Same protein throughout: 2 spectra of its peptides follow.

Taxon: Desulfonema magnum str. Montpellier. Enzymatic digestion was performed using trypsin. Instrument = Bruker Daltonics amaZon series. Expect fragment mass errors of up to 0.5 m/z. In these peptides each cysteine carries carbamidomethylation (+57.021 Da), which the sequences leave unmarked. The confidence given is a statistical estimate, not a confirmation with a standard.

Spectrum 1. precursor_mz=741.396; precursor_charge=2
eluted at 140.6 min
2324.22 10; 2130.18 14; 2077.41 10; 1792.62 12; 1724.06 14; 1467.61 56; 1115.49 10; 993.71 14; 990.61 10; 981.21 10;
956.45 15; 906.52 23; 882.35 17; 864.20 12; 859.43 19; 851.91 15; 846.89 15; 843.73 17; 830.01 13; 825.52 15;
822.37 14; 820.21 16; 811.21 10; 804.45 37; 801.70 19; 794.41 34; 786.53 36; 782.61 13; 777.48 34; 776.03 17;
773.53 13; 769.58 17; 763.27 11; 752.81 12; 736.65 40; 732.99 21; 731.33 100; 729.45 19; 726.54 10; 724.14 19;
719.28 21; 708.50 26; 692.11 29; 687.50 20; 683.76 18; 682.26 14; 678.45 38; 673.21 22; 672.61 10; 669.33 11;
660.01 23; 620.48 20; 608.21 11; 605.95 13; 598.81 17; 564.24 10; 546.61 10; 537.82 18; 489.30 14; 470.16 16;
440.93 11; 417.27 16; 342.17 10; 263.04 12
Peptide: EIVFSEVNFLER, very strong
Matched peaks:
- b3, 342.17
- y3, 417.27
- b4, 489.30
- y4, 564.24
- y10²⁺, 620.48
- y5, 678.45
- b6-H2O, 687.50
- y6, 777.48
- b7-H2O, 786.53
- b7, 804.45
- y7, 906.52
- y8, 993.71

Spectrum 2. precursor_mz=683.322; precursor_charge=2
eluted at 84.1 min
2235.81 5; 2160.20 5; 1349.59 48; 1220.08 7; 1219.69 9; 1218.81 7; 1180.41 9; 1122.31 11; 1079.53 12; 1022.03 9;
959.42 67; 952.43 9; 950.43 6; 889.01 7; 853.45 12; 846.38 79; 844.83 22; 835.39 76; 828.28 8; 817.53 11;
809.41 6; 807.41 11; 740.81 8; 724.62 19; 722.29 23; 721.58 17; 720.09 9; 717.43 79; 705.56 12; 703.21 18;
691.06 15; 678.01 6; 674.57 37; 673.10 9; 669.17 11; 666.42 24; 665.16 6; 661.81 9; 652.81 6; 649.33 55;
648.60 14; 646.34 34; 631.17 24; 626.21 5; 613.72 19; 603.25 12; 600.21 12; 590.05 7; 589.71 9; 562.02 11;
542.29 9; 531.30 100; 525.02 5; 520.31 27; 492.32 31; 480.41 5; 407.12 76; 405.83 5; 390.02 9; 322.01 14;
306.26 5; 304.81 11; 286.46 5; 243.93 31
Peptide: WGYIEADPETGK, very strong
Matched peaks:
- b2, 243.93
- b3, 407.12
- y9²⁺, 480.41
- a4, 492.32
- b4, 520.31
- y5, 531.30
- y10²⁺, 562.02
- b5-H2O, 631.17
- y6, 646.34
- b5, 649.33
- precursor-H2O²⁺, 674.57
- y7, 717.43
- a7, 807.41
- b7, 835.39
- y8, 846.38
- y9, 959.42
- b11, 1219.69

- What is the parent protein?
  Glutamate synthase (NADPH), homotetrameric (dnm_073720, A0A975BU42).

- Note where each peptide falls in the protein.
  EIVFSEVNFLER (197-208), WGYIEADPETGK (418-429).

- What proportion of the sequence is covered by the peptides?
  They account for 24 of the protein's 470 residues (5%).